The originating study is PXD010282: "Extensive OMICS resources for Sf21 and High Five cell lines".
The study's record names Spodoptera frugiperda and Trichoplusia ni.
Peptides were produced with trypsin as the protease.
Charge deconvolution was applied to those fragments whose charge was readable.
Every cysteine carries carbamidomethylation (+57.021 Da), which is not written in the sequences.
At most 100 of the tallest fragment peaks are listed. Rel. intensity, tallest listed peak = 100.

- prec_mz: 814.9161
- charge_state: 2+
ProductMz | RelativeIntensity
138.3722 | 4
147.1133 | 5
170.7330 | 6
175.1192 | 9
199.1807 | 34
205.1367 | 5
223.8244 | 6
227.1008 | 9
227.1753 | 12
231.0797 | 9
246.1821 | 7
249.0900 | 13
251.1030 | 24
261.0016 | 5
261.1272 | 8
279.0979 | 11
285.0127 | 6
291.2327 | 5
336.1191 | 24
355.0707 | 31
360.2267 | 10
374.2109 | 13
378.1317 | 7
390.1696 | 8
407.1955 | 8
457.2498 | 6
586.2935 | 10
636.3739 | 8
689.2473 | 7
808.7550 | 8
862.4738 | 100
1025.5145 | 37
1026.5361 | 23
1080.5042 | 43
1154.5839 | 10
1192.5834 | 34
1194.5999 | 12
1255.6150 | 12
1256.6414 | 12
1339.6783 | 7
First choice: LIM(ox)TEYPEYLNVK (very high, 99%)
PTMs: oxidation on M3
Chemical formula: C75H117N15O23S
Monoisotopic mass: 1627.8167 Da
Error: +0.6 ppm
Matched intensity: 51%
Source protein: MMS19 nucleotide excision repair protein (LOC113505769, A0A7E5WW46)
Species: Trichoplusia ni
Order not shown by the fragments: P7-E8, Y9-L10
Matched peaks:
m/z 147.1133: y1
m/z 199.1807: a2
m/z 227.1753: b2
m/z 231.0797: int(M(ox)T-H2O)
m/z 246.1821: y2
m/z 249.0900: int(M(ox)T)
m/z 261.1272: int(IM(ox))
m/z 360.2267: y3
m/z 374.2109: b3
m/z 378.1317: int(M(ox)TE)
m/z 390.1696: int(EYP)
m/z 457.2498: b4-H2O
m/z 586.2935: b5-H2O
m/z 636.3739: y5
m/z 862.4738: y7
m/z 1025.5145: y8
m/z 1154.5839: y9
m/z 1255.6150: y10